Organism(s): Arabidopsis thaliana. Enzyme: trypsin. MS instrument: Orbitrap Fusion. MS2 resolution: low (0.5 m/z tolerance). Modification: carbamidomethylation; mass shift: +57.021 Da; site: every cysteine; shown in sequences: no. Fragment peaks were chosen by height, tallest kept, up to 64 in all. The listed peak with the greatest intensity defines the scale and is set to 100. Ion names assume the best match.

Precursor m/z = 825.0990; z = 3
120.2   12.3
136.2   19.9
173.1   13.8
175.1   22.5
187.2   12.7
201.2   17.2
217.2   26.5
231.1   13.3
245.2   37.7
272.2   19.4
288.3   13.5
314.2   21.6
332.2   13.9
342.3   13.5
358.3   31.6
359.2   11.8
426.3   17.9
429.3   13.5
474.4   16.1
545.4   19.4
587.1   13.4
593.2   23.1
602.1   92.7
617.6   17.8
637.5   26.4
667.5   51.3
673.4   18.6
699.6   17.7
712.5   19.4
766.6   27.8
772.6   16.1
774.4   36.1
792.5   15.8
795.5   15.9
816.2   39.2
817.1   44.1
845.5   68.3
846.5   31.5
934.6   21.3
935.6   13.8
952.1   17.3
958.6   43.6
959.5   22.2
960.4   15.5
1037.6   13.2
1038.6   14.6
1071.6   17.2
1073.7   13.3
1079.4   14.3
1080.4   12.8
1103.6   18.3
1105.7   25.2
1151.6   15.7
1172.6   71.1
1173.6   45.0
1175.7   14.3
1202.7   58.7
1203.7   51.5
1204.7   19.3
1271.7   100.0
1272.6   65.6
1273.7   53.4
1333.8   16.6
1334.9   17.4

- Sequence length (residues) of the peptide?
  Number of residues: 22.

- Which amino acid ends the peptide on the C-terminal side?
  Residue: arginine (R).

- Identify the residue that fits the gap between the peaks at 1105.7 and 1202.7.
  The gap is 97.0, which matches proline (P), residue mass 97.1.

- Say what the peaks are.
  175.1	y(1)+
288.3	y(2)+
474.4	y(3)+
545.4	y(4)+
673.4	y(5)+
774.4	y(6)+
845.5	y(7)+
958.6	y(8)+
1105.7	y(9)+
1202.7	y(10)+
602.1	y(10)++
637.5	y(17)+++
201.2	b(2)+
314.2	b(3)+
1172.6	b(11)+
587.1	b(11)++
1271.7	b(12)+
1071.6	y(19)-H2O++
173.1	a(2)+
120.2	immonium F
136.2	immonium Y
846.5	y(7)+ iso1
959.5	y(8)+ iso1
1173.6	b(11)+ iso1
1203.7	y(10)+ iso1
1272.6	b(12)+ iso1

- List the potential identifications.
  1. SLIYSGDHDIAVPFLATQAWIR	very strong, 99%

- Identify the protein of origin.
  Serine carboxypeptidase-like 8 (SCPL8, Q8RUW5), residues 350 to 371 (other genes whose proteins hold it: 2).

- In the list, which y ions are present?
  y1, y2, y3, y4, y5, y6, y7, y8, y9, y10 and y17.

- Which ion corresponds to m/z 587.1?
  Assignment for m/z 587.1: b(11)++, i.e. the first 11 residues (SLIYSGDHDIA), charge 2+.